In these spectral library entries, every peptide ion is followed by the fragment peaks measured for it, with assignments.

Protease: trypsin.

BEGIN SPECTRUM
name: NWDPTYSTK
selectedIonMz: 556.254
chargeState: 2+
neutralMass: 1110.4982
     mass Abundance       ion
  110.071        20
  116.071         3
  120.080        12
  127.079         7
  129.099        30
  132.085         4
  136.075        11     imm Y
  142.062         7
  143.094         3
  147.107        13
  156.099         5
  159.090        26     imm W
  171.099         7
  175.119        11
  187.094         4
  195.087         7
  203.100         5
  203.102         4
  232.141         7
  239.082         4
  244.147         3
  248.158         4        y2
  251.078         4
  253.099         6
  256.108        10
  259.127        34
  273.135        42        a2
  281.138         5
  284.101        12    b2-NH3
  288.203         7
  294.182         3
  296.124         4
  301.129        10        b2
  312.139         6
  314.143        11
  329.193         4
  335.193        11        y3
  344.161         4 int(PTY-H2O)
  362.172         3  int(PTY)
  382.168         7
  399.182         6
  416.156         4        b3
  449.204         4 int(PTYS)
  459.189         4
  487.264        15
  498.253        11        y4
  529.352         6
  539.328        11
  586.330        24
  599.306         8        y5
  678.344         9    y6-H2O
  685.399        32
  696.356       100        y6
  793.372         4    y7-H2O
  798.481        19
  811.383        38        y7
  956.511         3
  973.350         5
  980.436         4    y8-NH3
  997.453         3        y8
 1007.445         8
 1012.561         3
 1014.565         5
 1030.595         8
END SPECTRUM
Certainty: 0.99

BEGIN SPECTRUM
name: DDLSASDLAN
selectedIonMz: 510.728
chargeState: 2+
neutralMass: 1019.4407
     mass Abundance       ion
  101.071         2
  116.034         3    y1-NH3
  133.061       100        y1
  136.076         1
  145.097         5
  159.077         8   int(SA)
  183.113         1 int(LS-H2O)
  185.069         9
  187.071        12    y2-NH3
  201.123         6   int(LS)
  204.098        16        y2
  229.119         5   int(DL)
  231.061        15        b2
  246.109         1  int(SAS)
  254.150         2
  256.093         3 int(ASD-H2O)
  257.192         8
  261.156         2
  274.104         5  int(ASD)
  298.144         6
  300.147         5
  302.094         2
  316.151        12        a3
  326.136         2    b3-H2O
  344.146        11        b3
  361.136        11 int(SASD)
  369.176         5
  371.126         6
  387.189         8 int(DLSA)
  413.171        11    b4-H2O
  431.177         9        b4
  456.209        11
  466.193         2
  474.223        10
  484.204        12    b5-H2O
  502.240         7
  571.232         4    b6-H2O
  668.248         3
  686.260         7    b7-H2O
  704.272         6        b7
  846.492         6
END SPECTRUM
Certainty: 0.99

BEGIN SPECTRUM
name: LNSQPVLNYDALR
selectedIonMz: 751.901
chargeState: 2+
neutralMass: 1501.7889
     mass Abundance       ion
  105.066         2
  120.081         2
  129.101         8
  136.075         2     imm Y
  159.091         1
  169.133         3 int(PV-CO)
  181.061         1
  183.112         3
  186.118         2
  197.127         3   int(PV)
  200.138         2        a2
  201.135         2
  202.081         2   int(NS)
  211.105         4    b2-NH3
  216.098         4   int(SQ)
  221.128         1
  228.134        16        b2
  249.152         3
  297.155         4    b3-H2O
  315.166         7        b3
  330.141         2  int(NSQ)
  332.193         4
  359.240         5        y3
  408.187         1
  443.229         1        b4
  474.268         2        y4
  637.330         4        y5
  734.349         2    y6-NH3
  864.457        16        y7
  963.526         6        y8
 1043.555         3    y9-NH3
 1060.578       100        y9
 1170.629         4   y10-H2O
 1171.610         3   y10-NH3
 1188.637         3       y10
 1226.554         3
 1275.671         9       y11
 1400.674         2
END SPECTRUM
Certainty: 0.99